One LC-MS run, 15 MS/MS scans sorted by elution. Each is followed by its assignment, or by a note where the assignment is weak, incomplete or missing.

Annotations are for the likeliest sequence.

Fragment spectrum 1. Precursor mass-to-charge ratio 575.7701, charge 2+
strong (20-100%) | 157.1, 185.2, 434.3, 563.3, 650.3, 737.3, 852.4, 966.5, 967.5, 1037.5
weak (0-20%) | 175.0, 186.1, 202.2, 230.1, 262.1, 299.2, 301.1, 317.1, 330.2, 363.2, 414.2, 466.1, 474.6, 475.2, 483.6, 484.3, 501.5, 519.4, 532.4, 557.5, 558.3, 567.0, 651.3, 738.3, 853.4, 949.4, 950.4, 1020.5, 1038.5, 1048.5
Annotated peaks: y1 175.0 | y2 262.1 | y3 363.2 | y4 434.3 | y5 563.3 | y6 650.3 | y7 737.3 | y8 852.4 | y9 966.5 | y10 1037.5 | y10^2 519.4 | b2 185.2 | b3 299.2 | b4 414.2 | y9-NH3 949.4 | y10-NH3 1020.5 | b5-NH3 484.3 | a2 157.1 | precursor-H2O^2 567.0 | y6 M+1 651.3 | y7 M+1 738.3 | y8 M+1 853.4 | y9-NH3 M+1 950.4 | y9 M+1 967.5 | y10 M+1 1038.5
Top hit: LANDSSEATSR [99%]
Formula: C44H75N15O21 | Monoisotopic mass: 1149.5262 Da | Order not shown by the fragments: none

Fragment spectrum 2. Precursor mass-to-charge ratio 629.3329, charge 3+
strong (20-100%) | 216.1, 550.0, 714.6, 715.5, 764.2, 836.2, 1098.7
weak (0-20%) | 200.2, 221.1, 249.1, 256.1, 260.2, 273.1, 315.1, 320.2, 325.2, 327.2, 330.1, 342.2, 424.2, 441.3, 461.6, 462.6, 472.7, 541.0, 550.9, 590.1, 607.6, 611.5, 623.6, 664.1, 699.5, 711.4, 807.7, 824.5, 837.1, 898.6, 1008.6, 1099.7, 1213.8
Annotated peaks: y2 260.2 | y6 715.5 | y8^2 472.7 | y10 1098.7 | y10^2 550.0 | y11 1213.8 | y11^2 607.6 | y12^2 664.1 | y13^2 714.6 | y14^2 764.2 | y15^2 807.7 | y16^2 836.2 | b2 216.1 | b3 273.1 | y10-H2O^2 541.0 | b3-NH3 256.1 | b4-H2O 342.2 | b5-H2O 441.3 | b10-H2O^2 462.6 | precursor-H2O^3 623.6 | y10 M+1 1099.7
Top hit: TNGSVTIDPGTQPTKELK [99%]
Formula: C80H136N22O30 | Monoisotopic mass: 1884.9793 Da | Order not shown by the fragments: T1-N2, P9-G10, T11-Q12, P13-E16, L17-K18

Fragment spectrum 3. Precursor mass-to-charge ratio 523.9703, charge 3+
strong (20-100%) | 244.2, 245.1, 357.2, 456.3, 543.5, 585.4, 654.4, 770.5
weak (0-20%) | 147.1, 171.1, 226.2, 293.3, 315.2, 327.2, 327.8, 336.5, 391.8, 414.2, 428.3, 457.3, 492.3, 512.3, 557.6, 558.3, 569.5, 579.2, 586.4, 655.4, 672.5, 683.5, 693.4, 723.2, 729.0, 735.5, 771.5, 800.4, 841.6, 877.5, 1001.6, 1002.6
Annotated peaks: y1 147.1 | y2 244.2 | y5 569.5 | y6 683.5 | y7 770.5 | b5 585.4 | b5^2 293.3 | b6 672.5 | b7 800.4 | b9 1001.6 | y2-H2O 226.2 | b6-H2O 654.4 | b7-H2O^2 391.8 | b9-H2O^2 492.3 | a4 428.3 | y3 or b3 357.2 | y4 or b4 456.3 | b5 M+1 586.4 | y7 M+1 771.5 | b9 M+1 1002.6
Top hit: RVTVESQSNIVIPK [99%]
Formula: C68H120N20O22 | Monoisotopic mass: 1568.8886 Da | Order not shown by the fragments: R1-E5, I10-I12

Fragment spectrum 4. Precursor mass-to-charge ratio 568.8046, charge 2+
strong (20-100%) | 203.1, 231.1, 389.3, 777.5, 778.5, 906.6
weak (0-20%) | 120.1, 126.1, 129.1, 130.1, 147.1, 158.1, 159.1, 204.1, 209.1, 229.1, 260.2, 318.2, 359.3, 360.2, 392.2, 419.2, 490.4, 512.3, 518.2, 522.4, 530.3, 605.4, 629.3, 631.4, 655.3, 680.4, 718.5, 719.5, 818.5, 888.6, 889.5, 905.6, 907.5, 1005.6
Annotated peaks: y1 147.1 | y2 260.2 | y3 359.3 | y4 522.4 | y6 680.4 | y7 777.5 | y7^2 389.3 | y8 906.6 | y9 1005.6 | b2 231.1 | b3 360.2 | y1-H2O 129.1 | y5-H2O 605.4 | y8-H2O 888.6 | a2 203.1 | y7 M+1 778.5 | y8 M+1 907.5
Top hit: MVEPGTYVIK [99%]
Formula: C52H85N11O15S | Monoisotopic mass: 1135.5947 Da | Order not shown by the fragments: G5-T6

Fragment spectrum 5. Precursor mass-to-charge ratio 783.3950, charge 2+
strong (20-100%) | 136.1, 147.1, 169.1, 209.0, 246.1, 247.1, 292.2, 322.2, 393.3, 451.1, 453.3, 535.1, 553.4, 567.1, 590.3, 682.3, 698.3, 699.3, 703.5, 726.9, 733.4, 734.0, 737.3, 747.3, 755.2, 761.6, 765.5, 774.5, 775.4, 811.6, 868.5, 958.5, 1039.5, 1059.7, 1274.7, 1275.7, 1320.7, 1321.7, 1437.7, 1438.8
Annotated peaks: y1 147.1 | y2 246.1 | y5 535.1 | y6 698.3 | y7 811.6 | y8 958.5 | y9 1059.7 | y11 1274.7 | y12 1437.7 | b2 292.2 | b3 393.3 | b6 755.2 | b7 868.5 | b11 1320.7 | b5-H2O 590.3 | b6-H2O 737.3 | precursor-H2O^2 774.5 | immonium Y 136.1 | y6 M+1 699.3 | y11 M+1 1275.7 | b11 M+1 1321.7 | y12 M+1 1438.8
Top hit: KYTNTFIYSSDVK [99%]
Formula: C72H108N16O23 | Monoisotopic mass: 1564.7773 Da | Order not shown by the fragments: S9-D11

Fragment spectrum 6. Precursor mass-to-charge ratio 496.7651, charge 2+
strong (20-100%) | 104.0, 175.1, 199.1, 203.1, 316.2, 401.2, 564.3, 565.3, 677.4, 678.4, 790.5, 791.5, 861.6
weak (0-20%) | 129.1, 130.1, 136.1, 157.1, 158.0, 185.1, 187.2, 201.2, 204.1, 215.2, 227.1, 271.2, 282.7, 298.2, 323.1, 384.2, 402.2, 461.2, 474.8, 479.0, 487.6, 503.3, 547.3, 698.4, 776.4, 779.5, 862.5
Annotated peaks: y3 401.2 | y4 564.3 | y4^2 282.7 | y5 677.4 | y6 790.5 | y7 861.6 | b2 203.1 | b3 316.2 | y1-H2O 157.1 | y3-NH3 384.2 | y4-NH3 547.3 | b2-H2O 185.1 | b3-H2O 298.2 | a2 or y1 175.1 | immonium Y 136.1 | y3 M+1 402.2 | y4 M+1 565.3 | y5 M+1 678.4 | y6 M+1 791.5 | y7 M+1 862.5
Top hit: MALLYPER [99%]
Formula: C45H73N11O12S | Monoisotopic mass: 991.5161 Da | Order not shown by the fragments: P6-R8

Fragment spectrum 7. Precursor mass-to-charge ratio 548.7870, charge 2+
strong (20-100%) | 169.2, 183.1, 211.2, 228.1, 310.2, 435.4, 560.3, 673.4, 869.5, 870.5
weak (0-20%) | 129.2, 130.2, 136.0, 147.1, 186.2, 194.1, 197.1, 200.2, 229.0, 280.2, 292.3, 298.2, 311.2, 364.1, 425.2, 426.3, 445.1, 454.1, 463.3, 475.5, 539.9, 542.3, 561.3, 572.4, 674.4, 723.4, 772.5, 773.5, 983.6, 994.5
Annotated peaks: y1 147.1 | y2 310.2 | y3 425.2 | y4 572.4 | y5 673.4 | y6 772.5 | y7 869.5 | y7^2 435.4 | y8 983.6 | b2 228.1 | y1-H2O 129.2 | y2-H2O 292.3 | b2-NH3 211.2 | a2 200.2 | precursor-H2O^2 539.9 | immonium Y 136.0 | y5 M+1 674.4 | y6 M+1 773.5 | y7 M+1 870.5
Top hit: LNPVTFDYK [99%]
Formula: C52H77N11O15 | Monoisotopic mass: 1095.5601 Da | Order not shown by the fragments: none

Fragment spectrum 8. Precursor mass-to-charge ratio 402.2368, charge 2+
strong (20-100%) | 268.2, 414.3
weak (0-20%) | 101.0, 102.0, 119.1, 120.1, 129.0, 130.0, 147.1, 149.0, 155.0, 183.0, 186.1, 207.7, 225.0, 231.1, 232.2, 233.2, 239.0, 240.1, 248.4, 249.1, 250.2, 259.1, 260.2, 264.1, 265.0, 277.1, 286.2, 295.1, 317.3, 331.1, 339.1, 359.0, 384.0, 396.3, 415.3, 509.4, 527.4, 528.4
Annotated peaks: y1 147.1 | y2 260.2 | y3 317.3 | y4 414.3 | y4^2 207.7 | y5 527.4 | b2 277.1 | y1-H2O 129.0 | b2-H2O 259.1 | a2 249.1 | immonium F 120.1 | y4 M+1 415.3 | y5 M+1 528.4
Top hit: EFLPGLK [99%]
Formula: C39H62N8O10 | Monoisotopic mass: 802.4589 Da | Order not shown by the fragments: E1-F2

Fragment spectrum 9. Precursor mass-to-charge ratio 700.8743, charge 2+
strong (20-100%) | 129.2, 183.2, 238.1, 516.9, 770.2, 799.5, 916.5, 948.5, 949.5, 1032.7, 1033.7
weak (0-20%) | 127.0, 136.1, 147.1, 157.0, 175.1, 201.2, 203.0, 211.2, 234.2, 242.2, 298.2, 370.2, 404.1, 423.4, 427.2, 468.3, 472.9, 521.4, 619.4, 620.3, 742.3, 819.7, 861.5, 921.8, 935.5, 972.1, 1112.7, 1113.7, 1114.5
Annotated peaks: y1 147.1 | y2 234.2 | y8 935.5 | y8^2 468.3 | y9 1032.7 | y9^2 516.9 | y1-H2O 129.2 | b3-H2O 238.1 | immonium Y 136.1 | y9 M+1 1033.7
Top hit: ASPLPPNLVYDSK [90%]
Formula: C64H101N15O20 | Monoisotopic mass: 1399.7347 Da | Order not shown by the fragments: A1-L4, P6-D11

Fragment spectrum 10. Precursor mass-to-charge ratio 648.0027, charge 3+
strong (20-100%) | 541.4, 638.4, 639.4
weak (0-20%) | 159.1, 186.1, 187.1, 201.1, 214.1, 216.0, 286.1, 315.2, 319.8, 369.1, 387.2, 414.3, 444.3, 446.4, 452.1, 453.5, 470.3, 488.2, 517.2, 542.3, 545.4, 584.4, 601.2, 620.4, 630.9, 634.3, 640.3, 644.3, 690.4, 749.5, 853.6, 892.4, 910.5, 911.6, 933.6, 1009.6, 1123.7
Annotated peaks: y4 444.3 | y5 541.4 | y6 638.4 | y6^2 319.8 | y8 853.6 | y9 910.5 | y10 1009.6 | y11 1123.7 | b2 187.1 | b3 286.1 | b4 387.2 | b5 488.2 | b9 933.6 | b11^2 545.4 | y6-H2O 620.4 | y7-NH3 749.5 | b5-H2O 470.3 | b6-H2O 601.2 | a2 159.1 | y5 M+1 542.3 | y6 M+1 639.4 | y9 M+1 911.6
Top hit: ADVTTMSINVGSQPPPVTK [99%]
Formula: C83H140N22O29S | Monoisotopic mass: 1940.9877 Da | Order not shown by the fragments: A1-D2, M6-I8, S12-Q13, P16-K19

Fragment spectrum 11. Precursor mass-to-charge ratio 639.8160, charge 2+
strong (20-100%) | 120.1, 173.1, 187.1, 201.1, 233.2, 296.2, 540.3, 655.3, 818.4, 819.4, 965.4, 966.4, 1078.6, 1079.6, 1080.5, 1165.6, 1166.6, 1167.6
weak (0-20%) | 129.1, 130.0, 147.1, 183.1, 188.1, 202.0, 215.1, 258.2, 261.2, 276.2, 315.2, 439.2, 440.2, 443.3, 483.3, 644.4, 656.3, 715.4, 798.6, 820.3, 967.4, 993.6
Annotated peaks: y1 147.1 | y2 276.2 | y3 439.2 | y4 540.3 | y5 655.3 | y6 818.4 | y7 965.4 | y7^2 483.3 | y8 1078.6 | y9 1165.6 | b2 201.1 | y1-H2O 129.1 | y1-NH3 130.0 | y2-H2O 258.2 | b2-H2O 183.1 | b3-H2O 296.2 | b4-H2O 443.3 | a2 173.1 | immonium F 120.1 | y5 M+1 656.3 | y6 M+1 819.4 | y7 M+1 966.4 | y8 M+1 1079.6 | y9 M+1 1166.6
Top hit: ISLFYDTYEK [99%]
Formula: C61H87N11O19 | Monoisotopic mass: 1277.6180 Da | Order not shown by the fragments: none

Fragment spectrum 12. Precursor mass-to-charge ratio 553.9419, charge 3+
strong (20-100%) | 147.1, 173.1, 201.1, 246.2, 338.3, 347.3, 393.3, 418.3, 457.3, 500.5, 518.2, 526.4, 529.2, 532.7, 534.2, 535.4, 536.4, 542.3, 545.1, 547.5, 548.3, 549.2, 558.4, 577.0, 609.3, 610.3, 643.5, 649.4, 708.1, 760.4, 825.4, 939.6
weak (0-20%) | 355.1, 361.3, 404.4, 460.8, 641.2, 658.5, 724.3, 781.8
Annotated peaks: y1 147.1 | y2 246.2 | y3^2 173.1 | y5 609.3 | y6 724.3 | y7 825.4 | y8 939.6 | b3 457.3 | b4 558.4 | b5^2 361.3 | b6^2 418.3 | b8^2 526.4 | b9^2 577.0 | b10^2 658.5 | b11^2 708.1 | y7-H2O^2 404.4 | b10-H2O^2 649.4 | precursor-H2O^3 548.3
Top hit: YRHTYNTDTYVVK [99%]
Formula: C75H110N20O23 | Monoisotopic mass: 1658.8053 Da | Order not shown by the fragments: Y1-H3

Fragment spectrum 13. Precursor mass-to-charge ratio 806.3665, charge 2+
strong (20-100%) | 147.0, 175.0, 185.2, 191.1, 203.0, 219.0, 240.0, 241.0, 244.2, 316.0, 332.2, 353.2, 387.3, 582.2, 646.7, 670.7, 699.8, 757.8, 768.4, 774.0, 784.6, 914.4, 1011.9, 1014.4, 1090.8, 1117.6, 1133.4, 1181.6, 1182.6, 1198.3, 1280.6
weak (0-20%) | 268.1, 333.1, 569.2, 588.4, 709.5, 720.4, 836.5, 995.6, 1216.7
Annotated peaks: y1 147.0 | y2 244.2 | y8 995.6 | y10 1181.6 | y11 1280.6 | b2 219.0 | b3 332.2 | a2 191.1 | y10 M+1 1182.6
Top hit: M(ox)AIVDADLM(ox)MNMPK [40%]; M(ox)AIVDADLMM(ox)NMPK [30%]; M(ox)AIVDADLMMNM(ox)PK [15%]
Too few site-determining ions to place the modification firmly.

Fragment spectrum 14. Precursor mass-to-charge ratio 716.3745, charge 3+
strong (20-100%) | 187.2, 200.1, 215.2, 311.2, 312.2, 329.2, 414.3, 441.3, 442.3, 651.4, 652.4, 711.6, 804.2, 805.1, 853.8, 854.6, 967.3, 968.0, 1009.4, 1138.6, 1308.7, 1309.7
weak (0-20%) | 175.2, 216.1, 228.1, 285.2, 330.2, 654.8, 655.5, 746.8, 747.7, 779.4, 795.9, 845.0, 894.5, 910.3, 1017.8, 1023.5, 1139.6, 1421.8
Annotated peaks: y1 175.2 | y3 441.3 | y5 651.4 | y6 779.4 | y7 894.5 | y8 1009.4 | y11 1308.7 | y11^2 654.8 | y12 1421.8 | y12^2 711.6 | y13^2 746.8 | y14^2 804.2 | y16^2 910.3 | y17^2 967.3 | y18^2 1017.8 | b2 215.2 | b3 329.2 | b4 442.3 | b3-H2O 311.2 | a2 187.2 | a4 414.3 | y15^2 or b16^2 853.8 | b11 or y9 1138.6 | y5 M+1 652.4 | y11 M+1 1309.7
Top hit: LTNIVNALGLEDDQPIEHR [99%]
Formula: C92H151N27O32 | Monoisotopic mass: 2146.1018 Da | Order not shown by the fragments: G9-E11, P15-I16, E17-H18

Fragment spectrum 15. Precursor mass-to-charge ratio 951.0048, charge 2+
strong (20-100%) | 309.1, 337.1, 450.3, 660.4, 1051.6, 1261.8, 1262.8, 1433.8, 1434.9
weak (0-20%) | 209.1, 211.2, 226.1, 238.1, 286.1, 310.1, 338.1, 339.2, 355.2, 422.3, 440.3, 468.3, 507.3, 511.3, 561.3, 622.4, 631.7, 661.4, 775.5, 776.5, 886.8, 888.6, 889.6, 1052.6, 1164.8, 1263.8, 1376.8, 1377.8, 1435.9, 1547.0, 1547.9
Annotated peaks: y5 561.3 | y6 660.4 | y7 775.5 | y8 888.6 | y9 1051.6 | y10 1164.8 | y11 1261.8 | y11^2 631.7 | y12 1376.8 | y13 1433.8 | y14 1547.0 | y17^2 886.8 | b4 355.2 | b5 468.3 | b2-H2O 209.1 | b4-H2O 337.1 | b5-H2O 450.3 | b6-H2O 507.3 | b7-H2O 622.4 | a5 440.3 | y6 M+1 661.4 | y7 M+1 776.5 | y8 M+1 889.6 | y9 M+1 1052.6 | y11 M+1 1262.8 | y12 M+1 1377.8 | y13 M+1 1434.9 | y14 M+1 1547.9
Top hit: EPGALGDPLYLDVATTLR [99%]
Formula: C85H137N21O28 | Monoisotopic mass: 1899.9942 Da | Order not shown by the fragments: P2-A4, A14-R18

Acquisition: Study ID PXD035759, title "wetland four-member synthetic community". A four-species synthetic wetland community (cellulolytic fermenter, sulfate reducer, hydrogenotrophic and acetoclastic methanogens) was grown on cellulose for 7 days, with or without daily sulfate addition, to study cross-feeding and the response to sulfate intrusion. The sample: organism: Ruminiclostridium cellulolyticum + Desulfovibrio vulgaris + Methanospirillum hungatei + Methanosaeta concilii; strain: H10 + Hildenborough + JF-1 + GP6; material: cells (quad-culture cell pellet); medium: modified VM medium with 10 g/L cellulose. Protease used: trypsin. Fragmentation by HCD; spectra measured on LTQ Orbitrap Elite. Fragment m/z values are accurate only to about 0.5.